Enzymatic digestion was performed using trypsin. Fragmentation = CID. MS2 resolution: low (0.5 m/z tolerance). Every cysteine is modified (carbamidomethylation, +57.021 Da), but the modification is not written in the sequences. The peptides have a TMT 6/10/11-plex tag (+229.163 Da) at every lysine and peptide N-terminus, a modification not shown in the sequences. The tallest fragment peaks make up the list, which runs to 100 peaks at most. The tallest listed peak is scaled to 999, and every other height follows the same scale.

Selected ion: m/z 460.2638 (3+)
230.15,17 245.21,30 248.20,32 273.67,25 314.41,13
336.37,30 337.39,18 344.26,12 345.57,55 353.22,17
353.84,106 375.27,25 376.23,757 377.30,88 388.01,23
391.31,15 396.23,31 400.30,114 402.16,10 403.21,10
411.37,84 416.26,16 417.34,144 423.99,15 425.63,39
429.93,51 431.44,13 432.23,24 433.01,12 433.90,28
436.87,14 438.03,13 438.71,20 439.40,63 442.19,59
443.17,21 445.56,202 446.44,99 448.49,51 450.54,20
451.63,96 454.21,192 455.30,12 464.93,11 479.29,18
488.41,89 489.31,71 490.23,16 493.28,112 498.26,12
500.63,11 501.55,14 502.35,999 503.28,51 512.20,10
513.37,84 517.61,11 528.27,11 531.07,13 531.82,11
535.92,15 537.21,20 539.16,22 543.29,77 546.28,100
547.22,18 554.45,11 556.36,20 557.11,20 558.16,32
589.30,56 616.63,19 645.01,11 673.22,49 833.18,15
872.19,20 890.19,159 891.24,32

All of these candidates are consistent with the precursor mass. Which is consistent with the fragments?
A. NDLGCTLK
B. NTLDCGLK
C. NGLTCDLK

Candidate B: NTLDCGLK.

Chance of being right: 99%
Fragment ions: 502.35 -> b7²⁺, 376.23 -> y1, 445.56 -> b6²⁺, 454.21 -> precursor-H2O³⁺, 890.19 -> b6, 417.34 -> b5²⁺ or a2, 493.28 -> b7-H2O²⁺, 353.84 -> y4²⁺, 546.28 -> y3, 377.30 -> y1 13C, 411.37 -> y5²⁺, 673.22 -> b4, 891.24 -> b6 13C, 558.16 -> b3, 245.21 -> y2²⁺, 273.67 -> y3²⁺, 547.22 -> y3 13C